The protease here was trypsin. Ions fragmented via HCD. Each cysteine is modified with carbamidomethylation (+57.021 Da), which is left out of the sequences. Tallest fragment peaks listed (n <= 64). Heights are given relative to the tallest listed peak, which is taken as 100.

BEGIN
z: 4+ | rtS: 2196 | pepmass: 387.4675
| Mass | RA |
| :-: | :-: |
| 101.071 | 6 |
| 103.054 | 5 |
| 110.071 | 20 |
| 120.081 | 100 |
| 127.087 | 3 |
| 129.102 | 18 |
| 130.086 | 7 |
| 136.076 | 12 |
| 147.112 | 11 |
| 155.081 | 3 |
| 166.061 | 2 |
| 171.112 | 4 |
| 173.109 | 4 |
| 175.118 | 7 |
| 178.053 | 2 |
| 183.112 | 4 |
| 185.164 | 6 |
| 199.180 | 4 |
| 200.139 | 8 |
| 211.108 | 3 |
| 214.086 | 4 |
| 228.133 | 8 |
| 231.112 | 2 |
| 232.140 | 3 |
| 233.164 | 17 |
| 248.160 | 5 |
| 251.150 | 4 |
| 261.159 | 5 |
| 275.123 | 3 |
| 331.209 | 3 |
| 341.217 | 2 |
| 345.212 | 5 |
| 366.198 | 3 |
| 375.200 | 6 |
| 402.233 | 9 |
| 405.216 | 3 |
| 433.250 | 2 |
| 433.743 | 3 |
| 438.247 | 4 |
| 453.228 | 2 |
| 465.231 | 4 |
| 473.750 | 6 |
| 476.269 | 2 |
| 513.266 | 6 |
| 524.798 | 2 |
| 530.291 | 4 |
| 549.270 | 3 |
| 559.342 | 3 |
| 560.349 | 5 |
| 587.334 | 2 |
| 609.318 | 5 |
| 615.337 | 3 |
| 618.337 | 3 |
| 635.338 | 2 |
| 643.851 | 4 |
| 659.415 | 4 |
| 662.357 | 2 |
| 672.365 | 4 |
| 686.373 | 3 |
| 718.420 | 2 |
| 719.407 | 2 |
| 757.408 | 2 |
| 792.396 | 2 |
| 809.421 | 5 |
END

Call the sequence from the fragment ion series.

Charge 4+ and m/z 387.4675 put the neutral mass of the precursor at 1545.841 Da.

y series, read from the C-terminus, beginning at water plus a proton (19.018):
y1 147.112: +128.094 = K
y2 248.160: +101.048 = T
y3 345.212: +97.052 = P
y4 402.233: +57.021 = G
y5 530.291: +128.058 = Q
y7 672.365: +142.074 = maybe A + A
y8 809.421: +137.056 = H
Difference between MH+ and the last y ion: 737.43 = an unread stretch

b ladder (N-terminus first), start = proton (1.007):
b2 261.159: +260.152 = a gap consistent with F + L/I
b3 375.200: +114.041 = N

b 375.200 plus y 809.421 differs from the neutral mass plus two protons by 363.23 = an unread stretch

Putting the steps together: {260.152}N{363.23}H{142.074}QGPTK. This is not a full sequence.

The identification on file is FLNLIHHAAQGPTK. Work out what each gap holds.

Gap 260.152 -> FL (260.152)
Gap 363.23 -> LIH (363.227)
Gap 142.074 -> AA (142.074)
The peptide's calculated mass is 1545.842 Da.

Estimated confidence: almost certain
Peak annotations: 147.112 [y1 +K], 248.160 [y2 +T], 345.212 [y3 +P], 173.109 [y3²⁺], 402.233 [y4 +G], 530.291 [y5 +Q], 672.365 [y7 +AA], 809.421 [y8 +H], 405.216 [y8²⁺], 643.851 [y12²⁺], 261.159 [b2 +FL], 375.200 [b3 +N], 438.247 [b7²⁺], 129.102 [y1-H2O], 130.086 [y1-NH3], 513.266 [y5-NH3], 792.396 [y8-NH3], 465.231 [y9-NH3²⁺], 635.338 [y12-NH3²⁺], 233.164 [a2], 127.087 [GP-CO internal], 155.081 [GP internal], 200.139 [LN-CO internal], 228.133 [LN internal], 251.150 [IH internal], 275.123 [HH internal], 341.217 [LNL internal], 101.071 [immonium Q], 110.071 [immonium H], 120.081 [immonium F]